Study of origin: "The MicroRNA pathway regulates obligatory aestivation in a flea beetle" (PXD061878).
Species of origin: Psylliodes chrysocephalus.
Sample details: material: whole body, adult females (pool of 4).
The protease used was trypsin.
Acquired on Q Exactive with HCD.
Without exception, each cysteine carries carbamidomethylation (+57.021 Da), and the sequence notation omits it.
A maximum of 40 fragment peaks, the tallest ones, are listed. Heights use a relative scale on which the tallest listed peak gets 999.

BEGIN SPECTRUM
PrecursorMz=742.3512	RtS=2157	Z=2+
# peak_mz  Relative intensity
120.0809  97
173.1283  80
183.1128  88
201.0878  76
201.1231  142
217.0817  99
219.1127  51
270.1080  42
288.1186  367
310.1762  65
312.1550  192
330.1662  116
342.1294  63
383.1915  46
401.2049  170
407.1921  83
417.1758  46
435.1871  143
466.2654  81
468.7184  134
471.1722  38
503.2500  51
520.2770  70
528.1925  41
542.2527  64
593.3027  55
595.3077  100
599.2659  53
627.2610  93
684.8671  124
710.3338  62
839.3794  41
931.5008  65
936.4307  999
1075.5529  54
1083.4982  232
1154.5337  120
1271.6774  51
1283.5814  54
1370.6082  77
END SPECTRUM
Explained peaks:
310.18 → y2
466.27 → y4
595.31 → y5
710.33 → y6
839.38 → y7
936.43 → y8
468.72 → y8²⁺
1083.50 → y9
542.25 → y9²⁺
1154.53 → y10
1283.58 → y11
1370.61 → y12
201.12 → b2
330.17 → b3
401.20 → b4
183.11 → b2-H2O
312.16 → b3-H2O
383.19 → b4-H2O
173.13 → a2
201.09 → EA internal
217.08 → SE internal
219.11 → AF internal
270.11 → SEA-H2O internal
288.12 → SEA internal
342.13 → PED internal
435.19 → SEAF internal
471.17 → PEDE internal
528.19 → PEDEG internal
627.26 → PEDEGV internal
120.08 → F immonium
Ranking: {"ISEAFPEDEGVYK": "99%"}
Mods: none
Formula: C67H98N14O24
Explained intensity: 86%
Source protein: Titin (PSYICH_LOCUS13344, A0A9P0D1M7)
Protein positions: 4686-4698
Measured neutral mass: 1482.688 Da
Residues the ladder does not order: G10-V11, Y12-K13